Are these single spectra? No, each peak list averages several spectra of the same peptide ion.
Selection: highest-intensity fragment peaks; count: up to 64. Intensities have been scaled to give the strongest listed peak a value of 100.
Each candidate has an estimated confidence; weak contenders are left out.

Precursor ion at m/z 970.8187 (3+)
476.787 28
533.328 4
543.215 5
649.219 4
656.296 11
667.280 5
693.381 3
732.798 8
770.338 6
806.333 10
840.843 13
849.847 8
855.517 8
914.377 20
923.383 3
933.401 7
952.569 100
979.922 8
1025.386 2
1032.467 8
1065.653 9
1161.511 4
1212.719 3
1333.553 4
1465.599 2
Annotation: y9++ = 476.79, y10++ = 533.33, b6+ = 543.22, b7+ = 656.30, b8+ = 770.34, y8+ = 855.52, b9+ = 933.40, y9+ = 952.57, b10+ = 1032.47, y10+ = 1065.65, b11+ = 1161.51, y11+ = 1212.72, b13+ = 1333.55
Shortlist:
- PADGAMINYVEGDMFSFIPPAQTVVLK (confidence 0.90)
Calculated mass: 2909.4343 Da

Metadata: The specimen is from Zea mays. Note that fragmentation was by CID.